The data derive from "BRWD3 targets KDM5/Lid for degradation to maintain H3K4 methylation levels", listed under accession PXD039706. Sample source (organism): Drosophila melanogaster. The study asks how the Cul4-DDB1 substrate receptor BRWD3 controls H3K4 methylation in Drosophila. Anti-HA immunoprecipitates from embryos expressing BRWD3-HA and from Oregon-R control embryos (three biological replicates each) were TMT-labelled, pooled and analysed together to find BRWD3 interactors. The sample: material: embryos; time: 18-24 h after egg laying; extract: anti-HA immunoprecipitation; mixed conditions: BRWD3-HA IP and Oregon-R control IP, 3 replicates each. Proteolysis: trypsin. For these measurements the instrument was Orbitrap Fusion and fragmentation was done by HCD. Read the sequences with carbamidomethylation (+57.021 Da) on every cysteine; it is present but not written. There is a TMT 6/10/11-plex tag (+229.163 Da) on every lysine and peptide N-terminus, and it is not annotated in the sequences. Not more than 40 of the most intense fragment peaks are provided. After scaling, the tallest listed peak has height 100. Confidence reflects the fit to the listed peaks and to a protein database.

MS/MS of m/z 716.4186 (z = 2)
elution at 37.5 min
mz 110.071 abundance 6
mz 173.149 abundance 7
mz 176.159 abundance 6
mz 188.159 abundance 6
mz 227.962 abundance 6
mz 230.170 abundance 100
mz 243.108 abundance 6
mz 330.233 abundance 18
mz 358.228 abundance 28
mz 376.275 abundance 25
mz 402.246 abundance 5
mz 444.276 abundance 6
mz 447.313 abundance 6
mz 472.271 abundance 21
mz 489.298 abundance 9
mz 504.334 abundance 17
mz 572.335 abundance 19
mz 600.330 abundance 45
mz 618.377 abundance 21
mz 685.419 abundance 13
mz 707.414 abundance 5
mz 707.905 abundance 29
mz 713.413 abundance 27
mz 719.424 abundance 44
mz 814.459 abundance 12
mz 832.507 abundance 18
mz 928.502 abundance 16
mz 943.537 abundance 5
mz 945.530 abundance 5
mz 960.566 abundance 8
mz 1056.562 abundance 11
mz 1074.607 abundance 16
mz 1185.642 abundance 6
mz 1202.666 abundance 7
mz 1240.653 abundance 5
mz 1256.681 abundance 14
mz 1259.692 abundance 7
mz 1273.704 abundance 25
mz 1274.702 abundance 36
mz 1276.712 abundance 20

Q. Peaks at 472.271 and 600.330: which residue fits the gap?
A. The gap equals 128.059 and corresponds to glutamine (Q), which has a residue mass of 128.059.

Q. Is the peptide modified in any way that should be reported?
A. No modification to report.

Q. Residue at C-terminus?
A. K, that is, lysine.

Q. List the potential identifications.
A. QNQITNQK
Posterior probability: 0.99
Alternatives: nothing close

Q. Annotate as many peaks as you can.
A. 230.170 (tag ion), 243.108 (int NQ), 330.233 (a1), 358.228 (b1), 376.275 (y1), 444.276 (a2), 472.271 (b2), 504.334 (y2), 572.335 (a3), 600.330 (b3), 618.377 (y3), 685.419 (a4), 707.414 (precursor-H2O^2), 707.905 (precursor-NH3^2), 713.413 (b4), 719.424 (y4), 814.459 (b5), 832.507 (y5), 928.502 (b6), 943.537 (y6-NH3), 960.566 (y6), 1056.562 (b7), 1074.607 (y7)